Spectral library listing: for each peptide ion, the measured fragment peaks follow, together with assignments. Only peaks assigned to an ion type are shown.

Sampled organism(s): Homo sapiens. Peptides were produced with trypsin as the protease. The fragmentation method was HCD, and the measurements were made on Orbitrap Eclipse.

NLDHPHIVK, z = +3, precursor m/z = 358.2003
129.102;79.8 [y1-H2O]
130.086;49.2 [y1-NH3]
147.113;75.1 [y1]
200.139;49.8 [a2]
246.181;37.6 [y2]
297.191;41.8 [y5²⁺]
365.720;36.5 [y6²⁺]
405.209;22.2 [b7-H2O²⁺]
414.229;9.3 [y7-H2O²⁺]
423.235;28.4 [y7²⁺]
447.273;18.5 [internal-PHIV]
479.774;8.3 [y8²⁺]
487.203;11.9 [internal-DHPH]
496.325;22.3 [y4]
593.375;100.0 [y5]
P(correct): 99%